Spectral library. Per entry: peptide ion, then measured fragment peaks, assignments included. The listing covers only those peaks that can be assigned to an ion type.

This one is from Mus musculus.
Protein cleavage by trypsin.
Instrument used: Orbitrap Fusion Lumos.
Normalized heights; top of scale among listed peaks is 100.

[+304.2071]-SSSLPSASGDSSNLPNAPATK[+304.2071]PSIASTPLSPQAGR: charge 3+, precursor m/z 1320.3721
679.391;100 b_4
1381.741;98 y_14
825.454;61 y_8
566.308;49 b_3
1594.785;37 b_14
2083.176;37 y_18
528.287;36 y_5
2365.308;33 y_21
651.398;26 a_4
1193.591;26 b_10
1084.571;25 y_11
934.512;24 b_7
1013.535;21 y_10
1481.703;21 b_13
305.213;17 tag ion
1814.034;17 y_15
1021.547;16 b_8
615.318;15 y_6
863.476;14 b_6
661.381;14 b_4-H2O
392.244;13 b_1
283.138;13 int(PNA)
702.444;13 int(PATK[+304.2071])
1915.083;12 y_16
548.297;11 b_3-H2O
926.502;11 y_9
479.277;11 b_2
212.102;10 int(PN)
1197.659;8 y_12
2154.206;8 y_19
515.209;8 int(PSASGD)
538.312;7 a_3
1289.686;7 b_21++
175.118;6 y_1
1314.696;6 precursor-NH3+++
511.263;5 y_5-NH3
1463.689;5 b_13-H2O
2561.337;5 b_21-NH3
916.502;5 b_7-H2O
1284.682;5 y_13
1876.922;4 b_17
1363.732;4 y_14-H2O
534.355;4 int(TK[+304.2071])
303.176;4 y_3
808.431;4 y_8-NH3
232.140;4 y_2
2348.283;3 y_21-NH3
169.095;3 int(AP)
How sure: 99%

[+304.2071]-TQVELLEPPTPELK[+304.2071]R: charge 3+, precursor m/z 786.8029
1241.750;100 y_8
762.429;34 b_4
875.513;25 b_5
1117.640;22 b_7
1144.697;20 y_7
633.388;15 b_3
175.118;15 y_1
988.596;14 b_6
534.319;14 b_2
305.213;12 tag ion
946.597;8 y_5
406.262;7 b_1
227.102;6 int(EP)
605.392;6 a_3
1370.790;6 y_9
199.107;5 int(PT)
1224.724;5 y_8-NH3
1352.775;4 y_9-H2O
1596.963;4 y_11
1483.881;4 y_10
929.569;4 y_5-NH3
1725.993;3 y_12
328.149;3 int(TPE)
1047.642;3 y_6
720.501;3 y_3
1127.674;3 y_7-NH3
228.133;2 int(QV)
243.133;2 int(EL)
506.325;2 a_2
863.497;2 y_12++
473.803;2 y_5++
How sure: 99%

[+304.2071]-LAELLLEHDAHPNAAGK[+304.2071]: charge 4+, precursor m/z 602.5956
731.460;100 b_4
618.377;90 b_3
508.340;74 y_2
861.509;73 y_6
844.544;59 b_5
579.377;44 y_3
1338.755;40 b_9
1409.792;36 b_10
650.414;35 y_4
212.102;22 int(PN)
1563.816;21 y_12
1518.858;20 a_11
1450.733;19 y_11
110.071;19 H immonium
489.335;19 b_2
1321.691;19 y_10
1546.846;18 b_11
283.139;17 int(PNA)
418.298;15 b_1
764.456;15 y_5
1086.669;15 b_7
451.319;13 y_1
324.130;10 int(HDA)
957.628;10 b_6
1184.632;10 y_9
461.188;9 int(HDAH)
305.213;8 tag ion
586.654;8 b_13+++
253.092;8 int(HD)
1069.604;7 y_8
1223.731;7 b_8
1432.723;6 y_11-H2O
1828.984;6 b_14
354.176;6 int(PNAA)
703.467;5 a_4
590.382;5 a_3
1676.901;5 y_13
453.171;5 int(EHDA)
184.107;4 int(PN-CO)
382.134;4 int(EHD)
209.103;4 int(AH)
499.787;4 y_7++
186.087;3 int(NA)
199.180;3 int(LL-CO)
747.432;3 y_5-NH3
1381.801;3 a_10
660.875;3 b_9-H2O++
227.174;3 int(LL)
390.303;3 a_1
495.219;3 int(LEHD)
816.549;3 a_5
1204.183;3 precursor++
696.392;2 b_10-H2O++
584.309;2 y_9-NH3++
998.570;2 y_7
441.236;2 y_10+++
243.133;2 int(EL)
1303.679;2 y_10-H2O
235.118;2 int(HP)
215.138;2 int(EL-CO)
895.495;2 y_14++
How sure: 99%

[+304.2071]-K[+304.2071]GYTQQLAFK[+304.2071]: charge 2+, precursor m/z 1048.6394
451.320;100 y_1
737.517;99 b_1
598.390;75 y_2
669.426;73 y_3
305.215;69 tag ion
1314.769;66 b_6
1186.705;34 b_5
794.536;31 b_2
782.505;31 y_4
929.610;29 a_3
957.601;29 b_3
709.519;26 a_1
1427.845;20 b_7
1498.884;19 b_8
1359.757;18 y_9
910.564;15 y_5
1645.956;14 b_9
593.859;14 b_5++
How sure: 99%

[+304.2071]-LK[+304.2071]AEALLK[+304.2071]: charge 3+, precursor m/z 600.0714
451.319;100 y_1
564.403;34 y_2
305.214;22 tag ion
1234.799;19 b_6
1050.678;15 b_4
1121.714;13 b_5
418.298;13 b_1
1347.880;12 b_7
748.523;9 y_4
677.487;9 y_3
948.599;6 y_6
390.304;4 a_1
425.802;4 b_2++
1380.908;4 y_7
461.321;3 b_3++
877.561;3 y_5
How sure: 99%